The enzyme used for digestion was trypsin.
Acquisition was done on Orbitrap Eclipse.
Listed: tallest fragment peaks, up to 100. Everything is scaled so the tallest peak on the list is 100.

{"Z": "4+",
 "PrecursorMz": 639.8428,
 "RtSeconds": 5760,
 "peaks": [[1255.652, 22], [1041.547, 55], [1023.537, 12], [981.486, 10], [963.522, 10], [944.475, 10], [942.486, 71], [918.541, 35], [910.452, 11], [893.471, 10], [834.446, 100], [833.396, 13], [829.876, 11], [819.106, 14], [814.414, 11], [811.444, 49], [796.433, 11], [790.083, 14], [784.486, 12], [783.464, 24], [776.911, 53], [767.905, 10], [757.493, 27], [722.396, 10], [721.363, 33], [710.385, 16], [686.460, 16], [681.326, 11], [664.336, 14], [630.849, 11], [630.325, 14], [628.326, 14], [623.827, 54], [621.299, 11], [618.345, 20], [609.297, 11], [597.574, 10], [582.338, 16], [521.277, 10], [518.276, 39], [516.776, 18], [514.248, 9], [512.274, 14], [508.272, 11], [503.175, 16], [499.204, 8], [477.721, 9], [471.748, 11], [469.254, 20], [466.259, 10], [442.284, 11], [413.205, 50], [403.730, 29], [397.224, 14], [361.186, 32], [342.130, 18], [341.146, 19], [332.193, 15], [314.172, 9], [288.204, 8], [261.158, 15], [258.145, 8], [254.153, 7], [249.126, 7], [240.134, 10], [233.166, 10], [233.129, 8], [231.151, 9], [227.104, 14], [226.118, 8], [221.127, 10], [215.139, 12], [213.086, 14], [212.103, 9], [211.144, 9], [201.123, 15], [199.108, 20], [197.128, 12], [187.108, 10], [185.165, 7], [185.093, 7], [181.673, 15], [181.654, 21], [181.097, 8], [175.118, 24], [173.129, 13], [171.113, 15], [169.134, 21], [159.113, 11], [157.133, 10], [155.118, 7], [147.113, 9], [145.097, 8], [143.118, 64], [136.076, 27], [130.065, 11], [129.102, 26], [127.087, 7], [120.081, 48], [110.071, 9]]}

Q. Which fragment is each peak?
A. 147.113 = y1; 261.158 = y3; 332.193 = y4; 469.254 = y5; 582.338 = y6; 710.385 = y7; 811.444 = y8; 942.486 = y9; 471.748 = y9++; 1041.547 = y10; 521.277 = y10++; 1255.652 = y12; 628.326 = y12++; 776.911 = y15++; 518.276 = y15+++; 171.113 = b2; 834.446 = b9; 129.102 = y1-H2O; 187.108 = y2-NH3; 397.224 = y8-H2O++; 1023.537 = y10-H2O; 512.274 = y10-H2O++; 767.905 = y15-H2O++; 143.118 = a2; 240.134 = int(SGI-H2O); 258.145 = int(SGI); 314.172 = int(VDV); 413.205 = int(PTVD); 110.071 = imm(H)

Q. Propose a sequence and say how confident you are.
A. GIPVATHASGIPTVDVVMTQLHAGGK
Reliability: high
Close rivals: none in contention

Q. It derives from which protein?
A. DNA gyrase subunit B (gyrB, P9WG45), residues 83 to 108.

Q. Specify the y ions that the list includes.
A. y1, y3, y4, y5, y6, y7, y8, y9, y10, y12 and y15.